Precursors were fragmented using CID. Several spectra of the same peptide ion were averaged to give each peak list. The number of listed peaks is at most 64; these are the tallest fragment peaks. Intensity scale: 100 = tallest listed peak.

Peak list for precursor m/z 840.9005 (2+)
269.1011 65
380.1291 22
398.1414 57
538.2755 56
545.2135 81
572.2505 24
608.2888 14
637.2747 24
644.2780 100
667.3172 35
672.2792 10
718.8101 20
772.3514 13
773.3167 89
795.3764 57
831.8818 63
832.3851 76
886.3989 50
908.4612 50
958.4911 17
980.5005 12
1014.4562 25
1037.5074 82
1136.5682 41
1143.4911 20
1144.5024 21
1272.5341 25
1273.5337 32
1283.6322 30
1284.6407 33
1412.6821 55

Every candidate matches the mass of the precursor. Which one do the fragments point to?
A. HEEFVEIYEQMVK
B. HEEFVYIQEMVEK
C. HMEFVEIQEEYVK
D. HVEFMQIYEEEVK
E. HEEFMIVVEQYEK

HMEFVEIQEEYVK, candidate C. Per candidate, the matched b and y ions number 1 for A, 1 for B, 19 for C, 3 for D and 3 for E.

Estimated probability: 0.99
Ions assigned: 538.2755 y4; 667.3172 y5; 795.3764 y6; 908.4612 y7; 1037.5074 y8; 1136.5682 y9; 1283.6322 y10; 1412.6821 y11; 772.3514 y12^2+; 269.1011 b2; 398.1414 b3; 545.2135 b4; 644.2780 b5; 773.3167 b6; 886.3989 b7; 1014.4562 b8; 1143.4911 b9; 572.2505 b9^2+; 1272.5341 b10; 380.1291 b3-H2O; 831.8818 parent-H2O^2+; 832.3851 parent-NH3^2+; 1144.5024 b9 13C; 1273.5337 b10 13C; 1284.6407 y10 13C